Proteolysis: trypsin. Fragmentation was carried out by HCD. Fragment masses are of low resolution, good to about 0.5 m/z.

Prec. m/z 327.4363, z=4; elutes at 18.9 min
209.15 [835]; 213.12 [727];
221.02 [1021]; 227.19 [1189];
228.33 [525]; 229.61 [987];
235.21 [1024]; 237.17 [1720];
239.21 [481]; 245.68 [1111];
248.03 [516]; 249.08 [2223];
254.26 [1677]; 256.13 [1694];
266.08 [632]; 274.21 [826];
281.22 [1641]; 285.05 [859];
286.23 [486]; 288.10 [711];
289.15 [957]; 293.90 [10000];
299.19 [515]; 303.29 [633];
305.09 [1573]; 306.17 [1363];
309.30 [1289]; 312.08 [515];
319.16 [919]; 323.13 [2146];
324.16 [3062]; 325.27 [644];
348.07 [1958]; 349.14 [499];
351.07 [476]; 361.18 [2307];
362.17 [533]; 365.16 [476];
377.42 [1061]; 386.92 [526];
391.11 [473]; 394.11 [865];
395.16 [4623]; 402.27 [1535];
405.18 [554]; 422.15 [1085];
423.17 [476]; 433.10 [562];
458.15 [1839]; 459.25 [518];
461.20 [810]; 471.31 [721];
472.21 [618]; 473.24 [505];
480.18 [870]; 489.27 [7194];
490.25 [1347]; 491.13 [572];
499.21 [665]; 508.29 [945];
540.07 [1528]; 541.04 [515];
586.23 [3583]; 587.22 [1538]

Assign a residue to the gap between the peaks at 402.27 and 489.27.
They sit 87.00 apart, and that matches serine (S) (residue mass 87.03).

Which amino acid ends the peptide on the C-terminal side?
K, lysine.

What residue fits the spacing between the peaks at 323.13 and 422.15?
With a residue mass of 99.07, valine (V) matches the gap of 99.02.

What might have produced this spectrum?
GQHVIADPSVRK (99%)

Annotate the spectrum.
293.90 y5²⁺
305.09 b3-H2O
323.13 b3
361.18 b7²⁺
402.27 y3
405.18 b4-NH3
422.15 b4
471.31 y4-H2O
489.27 y4
490.25 y4 isotope
586.23 y5
587.22 y5 isotope